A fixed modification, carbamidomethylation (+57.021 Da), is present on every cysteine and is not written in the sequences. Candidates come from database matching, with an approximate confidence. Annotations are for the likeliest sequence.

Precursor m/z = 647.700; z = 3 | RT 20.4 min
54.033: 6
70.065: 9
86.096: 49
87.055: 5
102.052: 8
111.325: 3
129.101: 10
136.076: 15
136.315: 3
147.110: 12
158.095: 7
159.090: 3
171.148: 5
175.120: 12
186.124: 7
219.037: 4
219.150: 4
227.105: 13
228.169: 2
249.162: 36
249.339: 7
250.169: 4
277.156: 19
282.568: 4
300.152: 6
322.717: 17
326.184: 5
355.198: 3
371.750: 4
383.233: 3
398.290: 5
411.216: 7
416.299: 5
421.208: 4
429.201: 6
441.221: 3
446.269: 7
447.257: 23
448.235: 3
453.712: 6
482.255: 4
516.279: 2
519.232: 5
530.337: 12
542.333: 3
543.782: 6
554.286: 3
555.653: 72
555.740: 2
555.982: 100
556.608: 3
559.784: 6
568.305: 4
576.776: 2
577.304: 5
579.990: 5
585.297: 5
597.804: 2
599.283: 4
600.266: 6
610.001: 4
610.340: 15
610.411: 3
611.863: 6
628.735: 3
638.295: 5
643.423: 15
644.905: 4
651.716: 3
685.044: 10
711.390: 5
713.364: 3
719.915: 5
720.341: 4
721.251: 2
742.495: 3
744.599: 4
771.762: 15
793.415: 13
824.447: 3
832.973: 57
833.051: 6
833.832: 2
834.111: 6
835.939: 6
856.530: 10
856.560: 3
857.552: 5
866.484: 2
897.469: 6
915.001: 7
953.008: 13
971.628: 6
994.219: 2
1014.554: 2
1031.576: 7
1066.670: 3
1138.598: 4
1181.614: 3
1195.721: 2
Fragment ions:
* 175.120 = y1 +R
* 416.299 = y3 +LK
* 530.337 = y4 +N
* 643.423 = y5 +L
* 742.495 = y6 +V
* 371.750 = y6^2
* 856.530 = y7 +N
* 1066.670 = y9 +PL
* 1195.721 = y10 +E
* 719.915 = y12^2 +KD
* 832.973 = y14^2 +PE
* 555.653 = y14^3
* 610.001 = y15^3 +Y
* 277.156 = b2 +LY
* 158.095 = y1-17
* 398.290 = y3-18
* 824.447 = y14-17^2
* 429.201 = b7-18^2
* 249.162 = a2
* 355.198 = int. PEK
* 70.065 = imm. P
* 86.096 = imm. L/I
* 87.055 = imm. N
* 136.076 = imm. Y
Interpretation: LYPEKDEPLNVLNLKR
Confidence: 0.99
Modified residues: none | Molecular formula: C88H145N23O26 | Matched intensity: 41%

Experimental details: Enzymatic digestion was performed using trypsin. Fragmentation technique: CID.